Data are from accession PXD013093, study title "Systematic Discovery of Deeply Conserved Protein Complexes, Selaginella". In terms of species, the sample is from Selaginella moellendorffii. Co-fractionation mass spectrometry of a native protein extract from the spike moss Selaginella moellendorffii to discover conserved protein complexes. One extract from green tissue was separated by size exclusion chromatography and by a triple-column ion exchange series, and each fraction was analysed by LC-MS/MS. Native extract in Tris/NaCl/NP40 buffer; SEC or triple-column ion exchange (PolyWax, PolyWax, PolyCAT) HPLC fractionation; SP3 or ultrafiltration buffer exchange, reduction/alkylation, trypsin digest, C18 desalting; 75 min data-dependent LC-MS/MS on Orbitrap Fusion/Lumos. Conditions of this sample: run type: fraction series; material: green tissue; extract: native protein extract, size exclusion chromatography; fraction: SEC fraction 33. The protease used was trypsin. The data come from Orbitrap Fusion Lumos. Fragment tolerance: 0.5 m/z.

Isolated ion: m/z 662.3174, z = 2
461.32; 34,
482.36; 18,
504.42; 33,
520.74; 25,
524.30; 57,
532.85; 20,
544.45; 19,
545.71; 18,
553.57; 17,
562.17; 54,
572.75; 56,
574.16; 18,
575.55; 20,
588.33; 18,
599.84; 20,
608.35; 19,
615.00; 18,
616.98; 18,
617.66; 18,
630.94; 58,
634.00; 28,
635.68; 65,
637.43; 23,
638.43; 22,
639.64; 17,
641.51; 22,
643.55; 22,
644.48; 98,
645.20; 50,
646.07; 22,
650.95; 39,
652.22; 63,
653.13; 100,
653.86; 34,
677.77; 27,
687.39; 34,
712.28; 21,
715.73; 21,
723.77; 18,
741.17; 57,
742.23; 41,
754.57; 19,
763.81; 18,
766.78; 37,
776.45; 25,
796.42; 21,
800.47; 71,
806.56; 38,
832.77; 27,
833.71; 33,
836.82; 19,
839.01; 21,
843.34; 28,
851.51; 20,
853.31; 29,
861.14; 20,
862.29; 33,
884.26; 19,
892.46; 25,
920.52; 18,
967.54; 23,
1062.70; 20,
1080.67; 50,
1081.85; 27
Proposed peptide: M[Oxidation]GGDDGSLAFIPK
Certainty: 90%
Lower-ranked matches: -
Calculated monoisotopic mass: 1322.6177 Da
Mass error: +2.0 ppm
Intensity explained: 10%
Cleavages seen: 4 of 12
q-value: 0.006
Protein match: Plastocyanin (SELMODRAFT_160028, D8R485)
Species: Selaginella moellendorffii
Order not fixed by the main ion series: M1-G3, D4-L8, I11-K13
Fragment matches:
m/z 504.42: y4
m/z 575.55: y5
m/z 1062.70: y10
m/z 967.54: b10
m/z 653.13: precursor-H2O++